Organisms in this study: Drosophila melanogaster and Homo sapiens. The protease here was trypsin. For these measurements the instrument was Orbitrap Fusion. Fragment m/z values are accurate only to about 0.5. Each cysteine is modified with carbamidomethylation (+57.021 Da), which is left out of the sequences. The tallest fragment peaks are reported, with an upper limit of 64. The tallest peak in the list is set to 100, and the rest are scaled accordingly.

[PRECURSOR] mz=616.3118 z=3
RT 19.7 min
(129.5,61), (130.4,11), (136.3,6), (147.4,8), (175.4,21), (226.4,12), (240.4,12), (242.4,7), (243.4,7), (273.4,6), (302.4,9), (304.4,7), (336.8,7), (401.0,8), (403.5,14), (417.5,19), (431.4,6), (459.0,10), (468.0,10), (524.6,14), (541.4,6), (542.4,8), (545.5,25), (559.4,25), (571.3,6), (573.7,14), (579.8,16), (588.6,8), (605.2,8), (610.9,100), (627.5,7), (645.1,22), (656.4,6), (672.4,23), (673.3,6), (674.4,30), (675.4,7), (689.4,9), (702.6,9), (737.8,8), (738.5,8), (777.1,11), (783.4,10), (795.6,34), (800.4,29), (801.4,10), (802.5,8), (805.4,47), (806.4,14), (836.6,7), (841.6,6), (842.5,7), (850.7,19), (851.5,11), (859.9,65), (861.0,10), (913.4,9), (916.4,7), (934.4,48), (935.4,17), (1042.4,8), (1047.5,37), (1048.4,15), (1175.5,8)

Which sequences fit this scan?
KEDADLQLEMEKLER
How sure: almost certain

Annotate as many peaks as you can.
b2++ = 129.5 | y1 = 175.4 | y4++ = 273.4 | y2 = 304.4 | b6++ = 336.8 | b7++ = 401.0 | y6++ = 403.5 | y3 = 417.5 | y7++ = 468.0 | y8++ = 524.6 | b5-H2O = 541.4 | y4 = 545.5 | b5 = 559.4 | y14+++ = 573.7 | y9++ = 588.6 | y10++ = 645.1 | y5-H2O = 656.4 | b6 = 672.4 | b6 isotope = 673.3 | y5 = 674.4 | y5 isotope = 675.4 | y11++ = 702.6 | y12++ = 737.8 | y13++ = 795.6 | b7 = 800.4 | b7 isotope = 801.4 | y6 = 805.4 | y6 isotope = 806.4 | y14++ = 859.9 | b8 = 913.4 | y7-H2O = 916.4 | y7 = 934.4 | y7 isotope = 935.4 | b9 = 1042.4 | y8 = 1047.5 | y8 isotope = 1048.4 | y9 = 1175.5

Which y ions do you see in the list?
y1, y2, y3, y4, y5, y6, y7, y8, y9, y10, y11, y12, y13 and y14.